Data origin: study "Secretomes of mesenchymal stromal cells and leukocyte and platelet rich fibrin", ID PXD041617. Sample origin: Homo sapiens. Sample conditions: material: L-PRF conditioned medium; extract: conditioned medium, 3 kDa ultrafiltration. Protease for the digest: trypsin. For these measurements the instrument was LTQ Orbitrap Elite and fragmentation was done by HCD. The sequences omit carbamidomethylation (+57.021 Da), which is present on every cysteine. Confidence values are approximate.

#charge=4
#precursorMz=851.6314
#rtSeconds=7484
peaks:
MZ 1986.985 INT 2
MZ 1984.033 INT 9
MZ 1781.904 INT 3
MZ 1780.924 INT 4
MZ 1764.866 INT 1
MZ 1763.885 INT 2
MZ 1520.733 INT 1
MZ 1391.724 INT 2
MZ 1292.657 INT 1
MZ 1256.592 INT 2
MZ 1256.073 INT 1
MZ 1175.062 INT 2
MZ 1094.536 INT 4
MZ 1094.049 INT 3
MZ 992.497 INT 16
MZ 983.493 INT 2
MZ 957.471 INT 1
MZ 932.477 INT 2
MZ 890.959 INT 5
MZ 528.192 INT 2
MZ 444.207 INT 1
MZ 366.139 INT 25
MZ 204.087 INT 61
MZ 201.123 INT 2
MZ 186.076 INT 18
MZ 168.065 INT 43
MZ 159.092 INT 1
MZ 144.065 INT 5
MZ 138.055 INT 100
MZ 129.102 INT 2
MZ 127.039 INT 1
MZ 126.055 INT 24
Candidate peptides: {"DLQSLEDILHQVEN[Glycan:HexNAc4Hex5]K": "strong, 90%"}
Mass error: +4.3 ppm
Cleavages seen: 4 of 14
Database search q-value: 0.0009
Protein match: Fibrinogen gamma chain (FGG, P02679)
Measured neutral mass: 3402.496 Da
Order not shown by the fragments: D1-S4, L5-Q11, N14-K15
Explained peaks: 129.102 -> y1-H2O; 138.055 -> ox HexNAc fragment; 144.065 -> ox HexNAc fragment; 168.065 -> ox HexNAc-2H2O; 186.076 -> ox HexNAc-H2O; 201.123 -> a2; 204.087 -> ox HexNAc; 366.139 -> ox HexHexNAc; 444.207 -> b4; 528.192 -> ox Hex2HexNAc; 890.959 -> Y0++; 992.497 -> Y1++; 1094.049 -> Y2++; 1175.062 -> Y3++; 1256.073 -> Y4++; 1292.657 -> b11; 1391.724 -> b12; 1520.733 -> b13; 1780.924 -> Y0